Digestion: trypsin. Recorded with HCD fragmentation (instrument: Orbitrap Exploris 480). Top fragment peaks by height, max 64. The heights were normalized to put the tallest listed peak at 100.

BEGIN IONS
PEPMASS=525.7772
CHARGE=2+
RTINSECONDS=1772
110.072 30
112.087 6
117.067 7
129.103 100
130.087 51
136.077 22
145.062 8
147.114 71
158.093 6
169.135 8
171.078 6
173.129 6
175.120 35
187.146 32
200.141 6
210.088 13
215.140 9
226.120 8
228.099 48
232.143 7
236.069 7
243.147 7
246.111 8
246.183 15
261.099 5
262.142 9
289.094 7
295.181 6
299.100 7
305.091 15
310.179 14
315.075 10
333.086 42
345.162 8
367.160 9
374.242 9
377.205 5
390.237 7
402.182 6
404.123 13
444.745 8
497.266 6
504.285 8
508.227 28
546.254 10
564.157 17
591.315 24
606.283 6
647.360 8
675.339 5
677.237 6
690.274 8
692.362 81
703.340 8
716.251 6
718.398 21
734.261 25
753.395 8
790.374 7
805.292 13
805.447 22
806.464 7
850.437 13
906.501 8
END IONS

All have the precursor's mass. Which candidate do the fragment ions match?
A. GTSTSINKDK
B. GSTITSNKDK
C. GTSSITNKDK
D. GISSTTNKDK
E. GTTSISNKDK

Pick B, GSTITSNKDK.

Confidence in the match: 0.99
Matched peaks:
117.067	a2
129.103	y1-H2O
130.087	y1-NH3
145.062	b2
147.114	y1
228.099	b3-H2O
246.111	b3
262.142	y2
390.237	y3
444.745	y8-H2O++
497.266	y9++
504.285	y4
591.315	y5
675.339	y6-NH3
692.362	y6
805.447	y7
906.501	y8